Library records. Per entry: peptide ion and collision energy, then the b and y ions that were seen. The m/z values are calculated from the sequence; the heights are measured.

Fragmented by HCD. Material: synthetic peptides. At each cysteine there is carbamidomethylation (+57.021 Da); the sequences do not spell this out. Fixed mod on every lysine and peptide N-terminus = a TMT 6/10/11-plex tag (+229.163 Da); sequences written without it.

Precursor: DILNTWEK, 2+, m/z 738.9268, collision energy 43
* 345.197 ... 1.00 [b1]
* 376.276 ... 0.30 [y1]
* 458.281 ... 0.30 [b2]
* 505.318 ... 0.12 [y2]
* 571.365 ... 0.14 [b3]
* 685.408 ... 0.14 [b4]
* 691.398 ... 0.08 [y3]
* 786.456 ... 0.06 [b5]
* 792.445 ... 0.05 [y4]
* 906.488 ... 0.05 [y5]
* 972.535 ... 0.01 [b6]
* 1019.572 ... 0.03 [y6]
* 1101.578 ... 0.02 [b7]
* 1132.656 ... 0.02 [y7]

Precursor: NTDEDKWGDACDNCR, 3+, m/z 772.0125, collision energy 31
* 175.119 ... 0.12 [y1]
* 449.193 ... 0.42 [y3]
* 560.288 ... 0.17 [b3]
* 581.311 ... 0.16 [b6++]
* 674.351 ... 0.17 [b7++]
* 689.330 ... 0.04 [b4]
* 702.862 ... 0.03 [b8++]
* 755.840 ... 0.86 [y10++]
* 760.375 ... 1.00 [b9++]
* 795.287 ... 0.51 [y6]
* 795.894 ... 0.13 [b10++]
* 804.357 ... 0.41 [b5]
* 813.354 ... 0.05 [y11++]
* 875.909 ... 0.06 [b11++]
* 877.875 ... 0.32 [y12++]
* 933.422 ... 0.66 [b12++]
* 967.336 ... 0.06 [y8]
* 985.912 ... 0.06 [y14++]
* 990.444 ... 0.11 [b13++]
* 1070.459 ... 0.18 [b14++]
* 1153.415 ... 0.04 [y9]

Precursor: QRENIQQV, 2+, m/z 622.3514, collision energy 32
* 118.086 ... 0.03 [y1]
* 246.145 ... 0.17 [y2]
* 358.229 ... 0.04 [b1]
* 374.203 ... 0.04 [y3]
* 379.211 ... 0.17 [b4++]
* 435.753 ... 0.09 [b5++]
* 499.783 ... 0.78 [b6++]
* 563.812 ... 1.00 [b7++]
* 643.372 ... 0.04 [b3]
* 757.415 ... 0.05 [b4]
* 870.500 ... 0.11 [b5]
* 886.474 ... 0.04 [y7]
* 998.558 ... 0.26 [b6]

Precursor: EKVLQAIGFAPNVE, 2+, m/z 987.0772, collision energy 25
* 247.129 ... 0.01 [y2]
* 359.213 ... 0.01 [b1]
* 361.172 ... 0.01 [y3]
* 458.225 ... 0.96 [y4]
* 529.262 ... 0.23 [y5]
* 620.905 ... 0.13 [b7++]
* 649.416 ... 0.08 [b8++]
* 676.330 ... 0.02 [y6]
* 716.471 ... 0.01 [b2]
* 722.950 ... 0.27 [b9++]
* 733.352 ... 0.07 [y7]
* 758.469 ... 1.00 [b10++]
* 806.995 ... 0.02 [b11++]
* 815.539 ... 0.02 [b3]
* 846.436 ... 0.03 [y8]
* 864.016 ... 0.21 [b12++]
* 913.551 ... 0.53 [b13++]
* 917.473 ... 0.02 [y9]
* 928.623 ... 0.03 [b4]
* 1056.682 ... 0.04 [b5]
* 1127.719 ... 0.05 [b6]
* 1240.803 ... 0.11 [b7]
* 1297.824 ... 0.02 [b8]
* 1444.893 ... 0.06 [b9]
* 1515.930 ... 0.13 [b10]

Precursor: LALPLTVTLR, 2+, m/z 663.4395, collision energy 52
* 175.119 ... 0.58 [y1]
* 288.203 ... 0.10 [y2]
* 295.187 ... 0.08 [y5++]
* 343.254 ... 0.84 [b1]
* 389.251 ... 0.05 [y3]
* 414.291 ... 1.00 [b2]
* 488.319 ... 0.04 [y4]
* 527.375 ... 0.90 [b3]
* 589.367 ... 0.04 [y5]
* 624.428 ... 0.04 [b4]
* 702.451 ... 0.02 [y6]
* 737.512 ... 0.10 [b5]
* 799.504 ... 0.06 [y7]
* 838.560 ... 0.02 [b6]
* 912.588 ... 0.01 [y8]
* 983.625 ... 0.02 [y9]

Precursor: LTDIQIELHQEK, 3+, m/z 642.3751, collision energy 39
* 317.192 ... 0.04 [y3++]
* 343.254 ... 0.22 [b1]
* 376.276 ... 0.74 [y1]
* 385.722 ... 0.98 [y4++]
* 442.264 ... 0.12 [y5++]
* 444.302 ... 0.08 [b2]
* 505.318 ... 0.80 [y2]
* 506.785 ... 0.03 [y6++]
* 559.329 ... 1.00 [b3]
* 563.327 ... 0.03 [y7++]
* 627.356 ... 0.01 [y8++]
* 633.377 ... 0.93 [y3]
* 646.874 ... 0.05 [b9++]
* 672.413 ... 0.47 [b4]
* 683.898 ... 0.02 [y9++]
* 710.904 ... 0.04 [b10++]
* 770.436 ... 0.40 [y4]
* 775.425 ... 0.02 [b11++]
* 791.936 ... 0.02 [y11++]
* 800.472 ... 0.82 [b5]
* 883.520 ... 0.12 [y5]
* 913.556 ... 0.21 [b6]
* 1012.562 ... 0.09 [y6]
* 1042.598 ... 0.42 [b7]
* 1125.646 ... 0.02 [y7]
* 1155.682 ... 0.07 [b8]

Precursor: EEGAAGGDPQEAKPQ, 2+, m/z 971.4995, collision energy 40
* 147.076 ... 0.08 [y1]
* 244.129 ... 0.25 [y2]
* 359.213 ... 0.44 [b1]
* 488.255 ... 0.36 [b2]
* 545.277 ... 0.31 [b3]
* 601.387 ... 0.12 [y3]
* 616.314 ... 0.37 [b4]
* 628.328 ... 0.02 [y10++]
* 672.424 ... 0.10 [y4]
* 687.351 ... 0.25 [b5]
* 744.373 ... 0.13 [b6]
* 801.394 ... 0.08 [b7]
* 849.939 ... 0.08 [b13++]
* 916.421 ... 1.00 [b8]
* 1026.578 ... 0.17 [y7]
* 1141.532 ... 0.05 [b10]
* 1270.575 ... 0.08 [b11]
* 1341.612 ... 0.05 [b12]